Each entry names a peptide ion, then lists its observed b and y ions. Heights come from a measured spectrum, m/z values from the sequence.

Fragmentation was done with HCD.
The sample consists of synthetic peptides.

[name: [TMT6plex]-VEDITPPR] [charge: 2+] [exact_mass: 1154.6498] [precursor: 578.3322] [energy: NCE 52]
mz         norm. int. Ion
175.119    30         y1
272.172    10         y2
329.239    18         b1
369.224    23         y3
458.281    17         b2
470.272    3          y4
573.308    100        b3
583.356    8          y5
686.392    9          b4
698.383    2          y6
787.440    2          b5
END

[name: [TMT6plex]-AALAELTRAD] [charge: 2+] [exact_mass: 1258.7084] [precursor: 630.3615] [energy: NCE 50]
mz         norm. int. Ion
134.045    8          y1
205.082    7          y2
288.161    3          y5(2+)
301.207    83         b1
361.183    10         y3
372.244    100        b2
462.231    7          y4
485.328    98         b3
556.366    85         b4
575.315    14         y5
685.408    68         b5
704.357    3          y6
775.394    3          y7
798.492    6          b6
888.479    2          y8
899.540    3          b7
959.516    2          y9
END

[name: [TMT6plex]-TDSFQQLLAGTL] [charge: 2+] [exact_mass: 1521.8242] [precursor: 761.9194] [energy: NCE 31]
mz         norm. int. Ion
132.102    5          y1
233.150    16         y2
290.171    4          y3
361.208    2          y4
446.245    7          b2
474.292    4          y5
533.277    17         b3
680.345    41         b4
808.404    44         b5
936.462    100        b6
1049.547   74         b7
1162.631   38         b8
1233.668   21         b9
1290.689   5          b10
END

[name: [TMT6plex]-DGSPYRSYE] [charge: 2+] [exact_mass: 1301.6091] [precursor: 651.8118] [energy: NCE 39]
mz         norm. int. Ion
148.060    5          y1
311.124    7          y2
345.197    100        b1
402.219    4          b2
453.238    14         b6(2+)
489.251    34         b3
496.754    4          b7(2+)
554.257    2          y4
578.285    3          b8(2+)
749.367    8          b5
814.373    5          y6
901.405    1          y7
958.427    51         y8
END

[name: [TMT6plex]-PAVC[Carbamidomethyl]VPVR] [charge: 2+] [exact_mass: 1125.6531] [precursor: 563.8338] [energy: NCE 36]
mz         norm. int. Ion
175.119    74         y1
274.187    3          y2
371.240    18         y3
398.260    27         b2
470.309    8          y4
497.328    30         b3
630.339    22         y5
657.359    83         b4
729.408    17         y6
756.428    100        b5
800.445    26         y7
853.480    10         b6
952.549    36         b7
END

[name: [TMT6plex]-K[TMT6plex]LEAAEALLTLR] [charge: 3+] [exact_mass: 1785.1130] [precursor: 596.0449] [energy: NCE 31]
mz         norm. int. Ion
175.119    29         y1
294.218    11         b1(2+)
350.760    8          b2(2+)
415.281    52         b3(2+)
450.800    23         b4(2+)
486.318    15         b5(2+)
502.335    6          y4
550.839    32         b6(2+)
586.358    56         b7(2+)
615.419    6          y5
642.900    51         b8(2+)
686.456    20         y6
699.442    30         b9(2+)
749.966    19         b10(2+)
806.508    7          b11(2+)
815.499    100        y7
886.536    13         y8
957.573    18         y9
1086.615   8          y10
1199.699   7          y11
END

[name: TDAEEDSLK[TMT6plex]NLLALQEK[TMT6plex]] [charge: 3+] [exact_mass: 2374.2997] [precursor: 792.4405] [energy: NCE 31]
mz         norm. int. Ion
217.082    19         b2
288.119    18         b3
317.192    3          y3(2+)
373.734    4          y4(2+)
376.276    68         y1
417.162    14         b4
505.318    62         y2
546.204    7          b5
609.806    9          b9(2+)
633.377    81         y3
661.231    4          b6
666.828    19         b10(2+)
723.370    39         b11(2+)
746.461    72         y4
748.263    3          b7
779.912    5          b12(2+)
814.529    3          y10(2+)
815.430    7          b13(2+)
817.498    100        y5
858.045    8          y11(2+)
915.559    11         y12(2+)
930.582    47         y6
980.080    9          y13(2+)
1043.666   7          y7
1080.120   11         y15(2+)
1157.709   11         y8
1218.605   8          b9
1332.648   4          b10
1445.732   5          b11
END